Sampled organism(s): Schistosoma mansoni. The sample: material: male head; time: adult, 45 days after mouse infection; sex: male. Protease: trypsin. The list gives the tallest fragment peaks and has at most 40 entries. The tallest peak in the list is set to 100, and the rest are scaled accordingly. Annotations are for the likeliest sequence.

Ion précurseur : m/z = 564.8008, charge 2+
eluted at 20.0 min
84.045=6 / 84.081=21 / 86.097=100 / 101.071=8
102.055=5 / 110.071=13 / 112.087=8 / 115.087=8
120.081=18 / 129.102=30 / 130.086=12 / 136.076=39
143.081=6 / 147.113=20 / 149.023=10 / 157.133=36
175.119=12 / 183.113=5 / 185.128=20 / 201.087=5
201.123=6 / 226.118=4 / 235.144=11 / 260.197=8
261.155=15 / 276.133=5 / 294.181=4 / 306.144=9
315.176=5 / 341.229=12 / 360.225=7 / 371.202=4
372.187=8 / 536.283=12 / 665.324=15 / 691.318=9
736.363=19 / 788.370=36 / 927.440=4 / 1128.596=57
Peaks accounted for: imm L/I at 86.10, precursor at 1128.60, a2 at 157.13, y7 at 788.37, b2 at 185.13, y1 at 175.12, b3 at 341.23, y6 at 691.32, imm R-NH3 at 112.09, y8-NH3 at 927.44
Putative peptide: ALRPPMSNSR
Conf.: very likely
Molecular formula: C46H81N17O14S | Precursor mass error: +0.1 ppm | Intensity explained: 47% | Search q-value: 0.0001 | Protein: Calcyphosine/tpp, putative (C4Q2F2) | Residues: 103-112 | Organism: Schistosoma mansoni | Precursor neutral mass: 1127.587 Da